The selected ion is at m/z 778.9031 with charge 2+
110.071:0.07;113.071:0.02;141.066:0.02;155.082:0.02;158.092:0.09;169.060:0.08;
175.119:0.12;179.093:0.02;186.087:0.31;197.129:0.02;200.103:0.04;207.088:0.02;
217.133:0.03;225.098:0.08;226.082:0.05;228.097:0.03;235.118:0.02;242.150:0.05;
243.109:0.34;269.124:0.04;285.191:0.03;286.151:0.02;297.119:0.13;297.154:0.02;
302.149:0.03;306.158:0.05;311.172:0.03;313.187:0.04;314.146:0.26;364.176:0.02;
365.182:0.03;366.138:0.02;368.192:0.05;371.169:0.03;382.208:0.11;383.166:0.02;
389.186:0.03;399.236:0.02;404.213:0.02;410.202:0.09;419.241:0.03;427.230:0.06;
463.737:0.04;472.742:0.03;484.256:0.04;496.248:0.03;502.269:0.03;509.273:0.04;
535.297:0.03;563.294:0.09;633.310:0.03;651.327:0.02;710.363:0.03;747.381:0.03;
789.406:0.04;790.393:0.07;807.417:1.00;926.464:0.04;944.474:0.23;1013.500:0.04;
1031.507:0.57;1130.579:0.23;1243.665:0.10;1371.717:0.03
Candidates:
1. NAGALVSHPFGSIMR 0.99
Elemental formula: C68H109N21O19S
Calculated mass: 1555.7929 Da
Error: -0.8 ppm
Intensity explained: 86%
Bond coverage: 12 of 14
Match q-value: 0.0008
Protein: carbonic anhydrase (BG04_1864, A0A0B6ANY1)
Location: 63-77
Labelled peaks:
y1	175.119
y2	306.158
y3	419.241
y5	563.294
y6	710.363
y7	807.417
y7(2+)	404.213
y8	944.474
y8(2+)	472.742
y9	1031.507
y10	1130.579
y11	1243.665
y13	1371.717
b2	186.087
b3	243.109
b4	314.146
b5	427.230
y7-H2O	789.406
y7-NH3	790.393
y8-H2O	926.464
y8-H2O(2+)	463.737
y9-H2O	1013.500
b2-NH3	169.060
b3-H2O	225.098
b3-NH3	226.082
b4-NH3	297.119
b5-NH3	410.202
b6-NH3	509.273
a2	158.092
a4	286.151
a5	399.236
internal AGA	200.103
internal HP	235.118
internal GAL	242.150
internal PFG	302.149
internal AGAL	313.187
internal GSIM	389.186
internal PFGSI	502.269
internal PFGSIM	633.310
H immonium	110.071

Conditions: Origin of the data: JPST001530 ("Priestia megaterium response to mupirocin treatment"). Source species: Priestia megaterium NBRC 15308 = ATCC 14581. Protease for the digest: trypsin. The instrument used was Q Exactive.